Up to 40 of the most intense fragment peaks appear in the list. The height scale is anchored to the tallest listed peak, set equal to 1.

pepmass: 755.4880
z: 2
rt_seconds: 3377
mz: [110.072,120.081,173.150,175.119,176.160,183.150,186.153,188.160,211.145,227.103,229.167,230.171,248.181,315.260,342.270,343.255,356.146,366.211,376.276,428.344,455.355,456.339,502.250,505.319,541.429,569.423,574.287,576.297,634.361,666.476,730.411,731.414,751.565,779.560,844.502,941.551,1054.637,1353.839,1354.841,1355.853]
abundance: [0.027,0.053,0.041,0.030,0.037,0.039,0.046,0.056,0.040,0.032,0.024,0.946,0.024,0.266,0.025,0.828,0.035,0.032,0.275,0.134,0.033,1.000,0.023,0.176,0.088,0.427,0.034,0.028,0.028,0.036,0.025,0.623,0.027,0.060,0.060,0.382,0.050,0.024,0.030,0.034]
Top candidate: (+229.16)-LLLPLPEEK(+229.16) (prob. 99%)
Mods: a TMT 6/10/11-plex tag on the N-terminus and a TMT 6/10/11-plex tag on K9; Molecular formula: C66[13C]8H126N12[15N]2O18; Theoretical neutral mass: 1508.9584 Da; Intensity explained: 90%; Source protein: Titin (Ttn, A2ASS6); Species: Mus musculus; Termini: one end was not made by the enzyme; Order not shown by the fragments: none
Peak annotations: y1 (376.276) | y2 (505.319) | y3 (634.361) | y4 (731.414) | y4 2+ (366.211) | y5 (844.502) | y6 (941.551) | y7 (1054.637) | b1 (343.255) | b2 (456.339) | b3 (569.423) | b4 (666.476) | b5 (779.560) | a1 (315.260) | a2 (428.344) | a3 (541.429) | a5 (751.565) | LP-CO internal (183.150) | LP internal (211.145) | PE internal (227.103) | PEE internal (356.146) | cleaved tag (230.171)

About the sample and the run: The analysed material came from Mus musculus. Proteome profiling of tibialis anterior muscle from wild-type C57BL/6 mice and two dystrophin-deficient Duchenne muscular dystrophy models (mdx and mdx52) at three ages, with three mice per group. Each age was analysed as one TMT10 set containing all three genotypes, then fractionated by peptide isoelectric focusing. Experimental condition: strain: C57BL/6 background; material: tibialis anterior muscle; health: mixed: healthy and Duchenne muscular dystrophy models; time: 16 weeks of age; multiplexed genotypes: wild type, mdx, mdx52 (3 mice each); fraction: IEF fraction 60. Proteolysis was carried out with trypsin. The peptide ions were fragmented by HCD; the mass spectrometer was Q Exactive.